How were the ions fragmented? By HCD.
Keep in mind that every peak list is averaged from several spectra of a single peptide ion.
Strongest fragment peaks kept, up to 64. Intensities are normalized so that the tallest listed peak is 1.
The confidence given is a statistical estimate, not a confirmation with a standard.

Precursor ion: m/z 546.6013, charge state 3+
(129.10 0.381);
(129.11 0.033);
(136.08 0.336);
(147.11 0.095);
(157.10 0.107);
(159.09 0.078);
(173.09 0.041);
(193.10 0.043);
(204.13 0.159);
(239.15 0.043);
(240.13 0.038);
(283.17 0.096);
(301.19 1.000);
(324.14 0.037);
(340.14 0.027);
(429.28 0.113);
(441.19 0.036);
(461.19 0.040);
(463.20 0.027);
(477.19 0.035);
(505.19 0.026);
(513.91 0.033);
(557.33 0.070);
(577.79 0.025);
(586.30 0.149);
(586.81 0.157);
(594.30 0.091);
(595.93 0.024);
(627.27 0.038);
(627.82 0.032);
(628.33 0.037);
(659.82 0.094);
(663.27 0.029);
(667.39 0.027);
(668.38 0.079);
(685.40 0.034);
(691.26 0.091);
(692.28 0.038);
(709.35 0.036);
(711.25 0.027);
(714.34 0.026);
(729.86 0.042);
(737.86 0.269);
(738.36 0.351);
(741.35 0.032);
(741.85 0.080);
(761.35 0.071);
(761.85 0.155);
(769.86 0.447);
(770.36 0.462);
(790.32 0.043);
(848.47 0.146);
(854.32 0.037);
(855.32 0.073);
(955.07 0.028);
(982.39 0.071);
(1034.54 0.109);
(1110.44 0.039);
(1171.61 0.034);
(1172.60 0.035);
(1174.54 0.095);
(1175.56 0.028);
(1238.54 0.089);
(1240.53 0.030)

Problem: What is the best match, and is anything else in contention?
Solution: VGYM(ox)HWYQQKPGK [fairly high, 95%]

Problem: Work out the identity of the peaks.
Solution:
  147.11 y1
  204.13 y2
  301.19 y3
  429.28 y4
  557.33 y5
  685.40 y6
  848.47 y7
  1034.54 y8
  1171.61 y9
  586.30 y9++
  659.82 y10++
  741.35 y11++
  769.86 y12++
  157.10 b2
  790.32 b6
  283.17 y3-H2O
  668.38 y6-NH3
  577.79 y9-NH3++
  627.82 y10-CH4SO++
  709.35 y11-CH4SO++
  737.86 y12-CH4SO++
  761.35 y12-NH3++
  129.10 a2
  324.14 internal-HW
  136.08 imm(Y)
  159.09 imm(W)
  586.81 y9++ M+1
  628.33 y10-CH4SO++ M+1
  738.36 y12-CH4SO++ M+1
  770.36 y12++ M+1
  1172.60 y9 M+1

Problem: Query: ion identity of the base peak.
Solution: m/z 301.19 is labelled y3, which refers to the last 3 residues (PGK), charge 1+.